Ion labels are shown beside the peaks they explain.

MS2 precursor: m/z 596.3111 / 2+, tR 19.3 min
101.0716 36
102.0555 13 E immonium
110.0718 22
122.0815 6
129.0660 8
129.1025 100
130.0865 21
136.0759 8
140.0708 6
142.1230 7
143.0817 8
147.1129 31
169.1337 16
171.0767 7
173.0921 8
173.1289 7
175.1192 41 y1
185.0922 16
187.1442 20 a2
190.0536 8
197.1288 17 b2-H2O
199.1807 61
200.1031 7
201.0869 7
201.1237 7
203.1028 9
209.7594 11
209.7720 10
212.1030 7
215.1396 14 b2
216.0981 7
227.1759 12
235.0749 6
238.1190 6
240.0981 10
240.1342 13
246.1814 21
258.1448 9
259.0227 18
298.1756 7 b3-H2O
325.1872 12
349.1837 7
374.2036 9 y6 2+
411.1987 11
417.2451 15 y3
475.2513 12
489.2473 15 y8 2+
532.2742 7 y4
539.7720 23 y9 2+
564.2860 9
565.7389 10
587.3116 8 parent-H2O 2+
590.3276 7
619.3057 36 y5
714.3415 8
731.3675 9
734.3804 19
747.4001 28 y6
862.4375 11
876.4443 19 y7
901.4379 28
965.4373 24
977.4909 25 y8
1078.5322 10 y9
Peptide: LTTEKSDLER (confidence 90%)
Modifications: none
Calculated monoisotopic mass: 1190.6143 Da
Cleavages seen: 8 of 9
Measured neutral mass: 1190.608 Da
Residues the ladder does not order: L8-E9

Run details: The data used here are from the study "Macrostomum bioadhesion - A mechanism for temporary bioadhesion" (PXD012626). Sampled organism(s): Macrostomum lignano. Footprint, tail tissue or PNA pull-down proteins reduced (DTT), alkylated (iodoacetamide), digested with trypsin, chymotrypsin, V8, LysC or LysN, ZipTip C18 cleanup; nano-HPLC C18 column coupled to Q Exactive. Proteolysis: trypsin. Instrument used: Q Exactive. Fragmentation used: HCD.